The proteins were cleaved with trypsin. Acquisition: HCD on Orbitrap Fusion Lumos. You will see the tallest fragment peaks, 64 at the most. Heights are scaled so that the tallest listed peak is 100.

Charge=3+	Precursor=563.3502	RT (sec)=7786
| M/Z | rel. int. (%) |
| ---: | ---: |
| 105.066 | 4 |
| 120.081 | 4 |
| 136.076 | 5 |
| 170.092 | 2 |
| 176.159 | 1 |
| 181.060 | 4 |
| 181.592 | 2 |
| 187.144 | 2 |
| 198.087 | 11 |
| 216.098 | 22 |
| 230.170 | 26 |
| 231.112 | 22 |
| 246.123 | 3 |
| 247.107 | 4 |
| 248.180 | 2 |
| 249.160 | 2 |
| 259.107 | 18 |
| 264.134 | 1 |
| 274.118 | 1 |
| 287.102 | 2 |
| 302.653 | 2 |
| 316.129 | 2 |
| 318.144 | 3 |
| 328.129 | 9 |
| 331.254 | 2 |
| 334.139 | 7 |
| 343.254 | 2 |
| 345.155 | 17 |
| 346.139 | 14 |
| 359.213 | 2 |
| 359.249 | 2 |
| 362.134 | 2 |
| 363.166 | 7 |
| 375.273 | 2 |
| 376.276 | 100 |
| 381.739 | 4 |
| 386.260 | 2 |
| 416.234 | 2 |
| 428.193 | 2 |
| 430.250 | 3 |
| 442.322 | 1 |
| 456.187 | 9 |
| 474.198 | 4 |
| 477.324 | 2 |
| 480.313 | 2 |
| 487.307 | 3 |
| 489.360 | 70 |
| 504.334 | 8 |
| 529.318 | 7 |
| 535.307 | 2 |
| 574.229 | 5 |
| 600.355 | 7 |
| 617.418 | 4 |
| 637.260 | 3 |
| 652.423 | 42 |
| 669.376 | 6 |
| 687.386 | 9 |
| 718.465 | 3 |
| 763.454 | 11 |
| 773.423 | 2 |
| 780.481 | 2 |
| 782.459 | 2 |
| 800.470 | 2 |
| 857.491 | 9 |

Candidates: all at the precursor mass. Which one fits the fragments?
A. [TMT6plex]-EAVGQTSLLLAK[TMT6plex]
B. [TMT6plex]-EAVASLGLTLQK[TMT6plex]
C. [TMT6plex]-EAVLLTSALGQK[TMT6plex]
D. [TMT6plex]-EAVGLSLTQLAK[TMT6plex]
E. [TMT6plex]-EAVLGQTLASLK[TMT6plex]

Answer: B
Count the b and y ions that match: 4 for A, 11 for B, 5 for C, 4 for D and 5 for E.

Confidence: firm
Interpreted peaks: 230.170 = intact tag | 359.213 = b1 | 359.249 = y1-NH3 | 376.276 = y1 | 430.250 = b2 | 487.307 = y2-NH3 | 504.334 = y2 | 529.318 = b3 | 600.355 = b4 | 617.418 = y3 | 669.376 = b5-H2O | 687.386 = b5 | 718.465 = y4 | 782.459 = b6-H2O | 800.470 = b6 | 857.491 = b7